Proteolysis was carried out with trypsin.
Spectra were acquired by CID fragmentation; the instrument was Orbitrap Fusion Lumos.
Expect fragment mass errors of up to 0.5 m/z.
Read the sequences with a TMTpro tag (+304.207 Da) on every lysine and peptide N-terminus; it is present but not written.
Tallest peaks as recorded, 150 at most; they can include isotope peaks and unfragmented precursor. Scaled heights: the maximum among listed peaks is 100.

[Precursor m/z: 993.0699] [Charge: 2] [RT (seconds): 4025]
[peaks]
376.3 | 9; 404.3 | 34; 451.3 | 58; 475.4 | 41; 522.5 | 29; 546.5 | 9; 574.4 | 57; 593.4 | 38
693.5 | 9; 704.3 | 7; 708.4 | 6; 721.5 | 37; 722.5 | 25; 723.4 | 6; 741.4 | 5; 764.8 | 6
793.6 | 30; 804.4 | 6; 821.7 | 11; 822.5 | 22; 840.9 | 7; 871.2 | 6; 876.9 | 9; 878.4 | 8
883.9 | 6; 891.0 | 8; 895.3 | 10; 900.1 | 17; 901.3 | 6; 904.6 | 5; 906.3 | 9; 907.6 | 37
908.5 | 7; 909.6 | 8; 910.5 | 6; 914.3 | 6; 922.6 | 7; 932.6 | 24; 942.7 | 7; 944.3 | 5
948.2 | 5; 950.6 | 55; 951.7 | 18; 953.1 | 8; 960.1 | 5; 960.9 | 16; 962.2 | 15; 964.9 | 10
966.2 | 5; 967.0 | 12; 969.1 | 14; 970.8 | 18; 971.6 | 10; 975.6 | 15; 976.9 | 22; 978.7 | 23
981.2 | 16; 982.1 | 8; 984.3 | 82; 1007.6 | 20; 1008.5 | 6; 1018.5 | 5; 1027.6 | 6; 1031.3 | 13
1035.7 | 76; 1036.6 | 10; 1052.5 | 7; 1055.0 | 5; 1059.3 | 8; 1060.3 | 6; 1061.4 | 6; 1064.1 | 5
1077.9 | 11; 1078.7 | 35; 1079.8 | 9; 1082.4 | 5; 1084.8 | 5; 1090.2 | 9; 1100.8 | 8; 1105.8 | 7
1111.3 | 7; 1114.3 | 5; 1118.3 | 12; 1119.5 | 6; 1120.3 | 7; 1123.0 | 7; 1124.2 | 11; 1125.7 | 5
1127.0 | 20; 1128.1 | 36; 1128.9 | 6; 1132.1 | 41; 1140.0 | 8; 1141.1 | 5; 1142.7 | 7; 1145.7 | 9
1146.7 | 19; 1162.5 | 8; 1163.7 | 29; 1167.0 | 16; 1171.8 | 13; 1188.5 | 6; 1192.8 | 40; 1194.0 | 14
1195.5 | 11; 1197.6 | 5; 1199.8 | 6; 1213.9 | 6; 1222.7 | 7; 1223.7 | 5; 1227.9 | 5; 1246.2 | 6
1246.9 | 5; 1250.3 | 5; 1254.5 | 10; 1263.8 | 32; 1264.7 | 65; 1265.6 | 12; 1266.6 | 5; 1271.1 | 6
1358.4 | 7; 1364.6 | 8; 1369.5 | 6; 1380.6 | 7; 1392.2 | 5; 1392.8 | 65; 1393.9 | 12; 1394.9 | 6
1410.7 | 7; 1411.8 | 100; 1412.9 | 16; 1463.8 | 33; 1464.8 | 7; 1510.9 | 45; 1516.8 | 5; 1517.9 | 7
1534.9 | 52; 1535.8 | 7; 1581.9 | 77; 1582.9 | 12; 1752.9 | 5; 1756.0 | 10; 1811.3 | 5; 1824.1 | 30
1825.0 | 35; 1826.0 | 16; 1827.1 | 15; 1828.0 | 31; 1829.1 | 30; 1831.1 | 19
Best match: VAVFTQGANAEAAK
P(correct): 99%
Calculated monoisotopic mass: 1984.1239 Da
Error: +0.7 ppm
Backbone bonds with an ion: 13 of 13
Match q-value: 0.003
Peak identities:
ion	m/z
y1+	451.3
y2+	522.5
y3+	593.4
y4+	722.5
y5+	793.6
y6+	907.6
y7+	978.7
y8+	1035.7
y9+	1163.7
y10+	1264.7
y11+	1411.8
y12+	1510.9
y13+	1581.9
b1+	404.3
b2+	475.4
b3+	574.4
b4+	721.5
b5+	822.5
b6+	950.6
b7+	1007.6
b8+	1078.7
b9+	1192.8
b10+	1263.8
b11+	1392.8
b12+	1463.8
b13+	1534.9
y9-H2O+	1145.7
y9-NH3+	1146.7
b5-H2O+	804.4
b6-H2O+	932.6
b13-H2O+	1516.8
b13-NH3+	1517.9
a1+	376.3
a3+	546.5
a4+	693.5
a6+	922.6
prec-H2O++	984.3
y4+ isotope	723.4
y6+ isotope	908.5
b6+ isotope	951.7
b7+ isotope	1008.5
y8+ isotope	1036.6
b8+ isotope	1079.8
b9+ isotope	1194.0
y10+ isotope	1265.6
b11+ isotope	1393.9
y11+ isotope	1412.9
b12+ isotope	1464.8
b13+ isotope	1535.8
y13+ isotope	1582.9